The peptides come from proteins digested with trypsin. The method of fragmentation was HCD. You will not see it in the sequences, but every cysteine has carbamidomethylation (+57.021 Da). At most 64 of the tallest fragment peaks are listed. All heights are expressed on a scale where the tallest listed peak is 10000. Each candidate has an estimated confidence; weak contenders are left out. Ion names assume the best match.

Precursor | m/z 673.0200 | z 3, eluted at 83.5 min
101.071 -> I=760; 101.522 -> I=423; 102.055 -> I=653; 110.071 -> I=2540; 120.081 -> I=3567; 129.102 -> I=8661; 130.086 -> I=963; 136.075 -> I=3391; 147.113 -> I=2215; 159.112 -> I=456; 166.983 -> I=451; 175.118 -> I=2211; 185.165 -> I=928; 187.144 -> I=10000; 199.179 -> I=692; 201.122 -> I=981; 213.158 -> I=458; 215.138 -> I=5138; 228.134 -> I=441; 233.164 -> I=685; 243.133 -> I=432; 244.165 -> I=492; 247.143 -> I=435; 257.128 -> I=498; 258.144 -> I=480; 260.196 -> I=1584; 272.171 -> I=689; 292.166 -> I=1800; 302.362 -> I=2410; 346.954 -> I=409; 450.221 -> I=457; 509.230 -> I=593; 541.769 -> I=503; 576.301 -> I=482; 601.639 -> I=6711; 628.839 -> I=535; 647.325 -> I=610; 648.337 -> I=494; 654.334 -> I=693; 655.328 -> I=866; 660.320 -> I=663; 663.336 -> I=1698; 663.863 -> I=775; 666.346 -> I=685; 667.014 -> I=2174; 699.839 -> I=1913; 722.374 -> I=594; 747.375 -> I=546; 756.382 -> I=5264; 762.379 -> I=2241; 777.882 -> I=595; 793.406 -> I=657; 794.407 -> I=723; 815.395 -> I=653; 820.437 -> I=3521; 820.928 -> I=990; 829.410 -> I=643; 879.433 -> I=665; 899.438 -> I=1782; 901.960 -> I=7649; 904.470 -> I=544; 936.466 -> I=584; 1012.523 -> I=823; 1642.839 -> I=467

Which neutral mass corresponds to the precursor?
2016.038 Da [(m/z − 1.00728) × 3].

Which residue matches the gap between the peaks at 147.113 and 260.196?
The two peaks differ by 113.083; this matches leucine or isoleucine (L/I), residue mass 113.084.

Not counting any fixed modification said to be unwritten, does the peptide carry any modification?
No.

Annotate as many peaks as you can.
| m/z | ion |
|---|---|
| 101.07 | immonium Q |
| 102.06 | immonium E |
| 110.07 | immonium H |
| 129.10 | y_1-H2O+ |
| 130.09 | y_1-NH3+ |
| 136.08 | immonium Y |
| 147.11 | y_1+ |
| 187.14 | a_2+ |
| 215.14 | b_2+ |
| 243.13 | internal-LE |
| 260.20 | y_2+ |
| 292.17 | internal-YK |
| 450.22 | y_7++ |
| 601.64 | y_14+++ |
| 648.34 | y_5+ |
| 667.01 | prec-H2O+++ |
| 699.84 | y_11++ |
| 747.38 | y_12-H2O++ |
| 756.38 | y_12++ |
| 762.38 | y_6+ |
| 815.40 | b_13++ |
| 820.44 | y_13++ |
| 879.43 | b_14++ |
| 899.44 | y_7+ |
| 901.96 | y_14++ |
| 1012.52 | y_8+ |

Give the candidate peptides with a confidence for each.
{"TIYKLEEQLHNEMQLK": "99%"}